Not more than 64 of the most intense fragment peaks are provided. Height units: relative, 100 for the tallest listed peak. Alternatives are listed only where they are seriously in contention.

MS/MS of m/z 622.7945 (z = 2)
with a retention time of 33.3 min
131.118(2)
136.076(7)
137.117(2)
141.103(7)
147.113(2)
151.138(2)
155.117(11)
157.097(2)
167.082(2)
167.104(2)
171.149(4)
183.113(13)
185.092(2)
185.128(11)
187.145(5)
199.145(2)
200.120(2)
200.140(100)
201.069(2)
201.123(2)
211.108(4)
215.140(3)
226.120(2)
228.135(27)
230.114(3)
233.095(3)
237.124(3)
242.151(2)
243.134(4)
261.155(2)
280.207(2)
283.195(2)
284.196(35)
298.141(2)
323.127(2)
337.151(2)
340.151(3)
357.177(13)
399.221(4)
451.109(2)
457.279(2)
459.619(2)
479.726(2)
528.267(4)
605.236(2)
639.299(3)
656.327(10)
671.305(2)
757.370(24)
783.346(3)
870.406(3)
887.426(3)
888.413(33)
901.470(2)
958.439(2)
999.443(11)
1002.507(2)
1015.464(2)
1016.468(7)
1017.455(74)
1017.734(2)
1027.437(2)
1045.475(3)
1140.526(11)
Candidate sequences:
* NIEMTQEDVR[+10.0083]: high, 99%
Formula: C43[13C]6H83N11[15N]4O20S
Monoisotopic mass: 1243.5742 Da
Intensity explained: 73%
Backbone bonds with an ion: 8 of 9
Observed mass: 1243.574 Da
Residues the ladder does not order: N1-I2
Peak labels: y1 = 185.128, a2 = 200.140, b2-NH3 = 211.108, int(IE-CO) = 215.140, b2 = 228.135, int(TQ) = 230.114, int(MT) = 233.095, int(IE) = 243.134, y2 = 284.196, b3-NH3 = 340.151, b3 = 357.177, y3 = 399.221, y4 = 528.267, y5-NH3 = 639.299, y5 = 656.327, y6 = 757.370, y7-H2O = 870.406, y7 = 888.413, y8-H2O = 999.443, y8 = 1017.455

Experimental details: Sample species: Homo sapiens. Conditions of this sample: strain: HAP1; material: cells; dose: 5 µM; time: 4 hours; extract: diGly (ubiquitin remnant) peptide enrichment. The proteins had been digested by trypsin. Note that the data were acquired on Q Exactive Plus with HCD fragmentation.